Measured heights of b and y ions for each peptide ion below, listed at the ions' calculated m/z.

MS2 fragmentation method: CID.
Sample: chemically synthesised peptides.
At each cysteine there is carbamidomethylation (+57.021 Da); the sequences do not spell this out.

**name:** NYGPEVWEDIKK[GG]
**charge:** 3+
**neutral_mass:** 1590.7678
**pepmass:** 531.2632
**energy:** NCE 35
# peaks
> 251.671 : 3 (y3²⁺)
> 261.156 : 100 (y1)
> 278.114 : 12 (b2)
> 309.184 : 3 (y4²⁺)
> 335.135 : 11 (b3)
> 373.706 : 8 (y5²⁺)
> 389.251 : 72 (y2)
> 432.188 : 5 (b4)
> 466.745 : 25 (y6²⁺)
> 502.335 : 95 (y3)
> 516.280 : 55 (y7²⁺)
> 561.230 : 7 (b5)
> 617.362 : 27 (y4)
> 629.327 : 74 (y9²⁺)
> 657.838 : 78 (y10²⁺)
> 660.299 : 14 (b6)
> 666.317 : 7 (b11²⁺)
> 739.370 : 40 (y11²⁺)
> 746.404 : 17 (y5)
> 846.378 : 4 (b7)
> 932.484 : 3 (y6)
> 1090.448 : 2 (b9)

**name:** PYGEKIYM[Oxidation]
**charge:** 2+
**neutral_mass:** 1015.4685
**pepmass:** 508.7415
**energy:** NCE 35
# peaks
> 166.053 : 6 (y1)
> 261.123 : 19 (b2)
> 318.145 : 3 (b3)
> 329.117 : 13 (y2)
> 426.219 : 2 (b7²⁺)
> 442.201 : 3 (y3)
> 447.187 : 5 (b4)
> 460.215 : 2 (y7²⁺)
> 570.296 : 6 (y4)
> 575.282 : 4 (b5)
> 688.366 : 9 (b6)
> 699.338 : 4 (y5)
> 756.360 : 100 (y6)
> 851.430 : 14 (b7)
> 919.423 : 27 (y7)

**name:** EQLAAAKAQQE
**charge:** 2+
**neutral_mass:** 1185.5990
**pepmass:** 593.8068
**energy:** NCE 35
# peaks
> 258.108 : 47 (b2)
> 276.119 : 33 (y2)
> 392.222 : 1 (b8²⁺)
> 404.178 : 71 (y3)
> 442.230 : 1 (b4)
> 456.251 : 57 (b9²⁺)
> 465.256 : 7 (y9²⁺)
> 513.267 : 5 (b5)
> 520.280 : 41 (b10²⁺)
> 529.285 : 25 (y10²⁺)
> 584.304 : 100 (b6)
> 603.310 : 77 (y5)
> 745.384 : 1 (y7)
> 783.436 : 89 (b8)
> 911.495 : 84 (b9)
> 1039.553 : 7 (b10)

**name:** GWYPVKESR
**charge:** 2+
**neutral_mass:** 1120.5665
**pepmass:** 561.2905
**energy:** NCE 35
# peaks
> 244.108 : 27 (b2)
> 262.151 : 22 (y2)
> 358.208 : 20 (y6²⁺)
> 391.194 : 4 (y3)
> 407.171 : 6 (b3)
> 430.719 : 4 (b7²⁺)
> 439.740 : 52 (y7²⁺)
> 504.224 : 2 (b4)
> 519.289 : 8 (y4)
> 532.780 : 4 (y8²⁺)
> 618.357 : 5 (y5)
> 715.410 : 100 (y6)
> 860.430 : 22 (b7)
> 878.473 : 14 (y7)

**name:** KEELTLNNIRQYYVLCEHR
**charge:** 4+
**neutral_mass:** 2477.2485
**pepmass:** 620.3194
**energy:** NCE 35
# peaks
> 175.119 : 1 (y1)
> 258.145 : 2 (b2)
> 301.163 : 7 (b5²⁺)
> 312.178 : 13 (y2)
> 326.160 : 2 (y7³⁺)
> 357.705 : 19 (b6²⁺)
> 387.187 : 2 (b3)
> 404.563 : 2 (b10³⁺)
> 407.205 : 5 (y6²⁺)
> 423.201 : 3 (y9³⁺)
> 441.220 : 17 (y3)
> 447.249 : 3 (b11³⁺)
> 471.748 : 3 (b8²⁺)
> 475.235 : 3 (y10³⁺)
> 488.737 : 4 (y7²⁺)
> 500.271 : 4 (b4)
> 501.604 : 5 (b12³⁺)
> 512.930 : 2 (y11³⁺)
> 528.290 : 5 (b9²⁺)
> 550.944 : 3 (y12³⁺)
> 555.958 : 14 (b13³⁺)
> 570.269 : 3 (y8²⁺)
> 588.981 : 8 (b14³⁺)
> 601.251 : 78 (y4)
> 606.341 : 14 (b10²⁺)
> 626.653 : 3 (y14³⁺)
> 634.298 : 2 (y9²⁺)
> 660.335 : 9 (y15³⁺)
> 670.370 : 26 (b11²⁺)
> 680.019 : 5 (b16³⁺)
> 698.030 : 8 (y16³⁺)
> 712.349 : 9 (y10²⁺)
> 714.335 : 68 (y5)
> 723.033 : 2 (b17³⁺)
> 741.044 : 19 (y17³⁺)
> 751.902 : 72 (b12²⁺)
> 768.891 : 10 (y11²⁺)
> 813.404 : 19 (y6)
> 825.912 : 14 (y12²⁺)
> 828.446 : 4 (b7)
> 833.433 : 84 (b13²⁺)
> 882.968 : 100 (b14²⁺)
> 939.476 : 20 (y14²⁺)
> 942.489 : 2 (b8)
> 976.467 : 4 (y7)
> 989.999 : 8 (y15²⁺)
> 1046.542 : 4 (y16²⁺)
> 1084.046 : 3 (b17²⁺)

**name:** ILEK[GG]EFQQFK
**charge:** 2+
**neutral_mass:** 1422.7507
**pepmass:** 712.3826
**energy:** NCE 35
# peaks
> 227.175 : 10 (b2)
> 294.181 : 24 (y2)
> 356.218 : 9 (b3)
> 422.240 : 26 (y3)
> 437.737 : 1 (b6²⁺)
> 501.766 : 3 (b7²⁺)
> 534.777 : 28 (y7²⁺)
> 550.298 : 31 (y4)
> 565.796 : 1 (b8²⁺)
> 598.356 : 28 (b4)
> 599.299 : 72 (y8²⁺)
> 639.330 : 3 (b9²⁺)
> 655.841 : 100 (y9²⁺)
> 697.367 : 65 (y5)
> 727.398 : 21 (b5)
> 826.409 : 81 (y6)
> 874.467 : 28 (b6)
> 1002.525 : 30 (b7)
> 1068.547 : 49 (y7)
> 1130.584 : 27 (b8)
> 1197.590 : 41 (y8)
> 1277.652 : 30 (b9)
> 1310.674 : 2 (y9)

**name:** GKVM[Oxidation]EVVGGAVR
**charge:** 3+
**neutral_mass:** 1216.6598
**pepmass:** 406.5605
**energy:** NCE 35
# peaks
> 143.100 : 1 (b3²⁺)
> 175.119 : 4 (y1)
> 186.124 : 6 (b2)
> 201.627 : 3 (y4²⁺)
> 230.137 : 23 (y5²⁺)
> 274.187 : 7 (y2)
> 279.672 : 20 (y6²⁺)
> 285.192 : 2 (b3)
> 329.206 : 1 (y7²⁺)
> 330.673 : 17 (b6²⁺)
> 345.224 : 9 (y3)
> 380.207 : 65 (b7²⁺)
> 393.727 : 2 (y8²⁺)
> 402.246 : 8 (y4)
> 432.228 : 2 (b4)
> 437.229 : 4 (b9²⁺)
> 459.267 : 100 (y5)
> 472.747 : 4 (b10²⁺)
> 516.779 : 1 (y10²⁺)
> 558.336 : 17 (y6)
> 561.270 : 3 (b5)
> 660.339 : 25 (b6)
> 759.407 : 13 (b7)
> 816.428 : 1 (b8)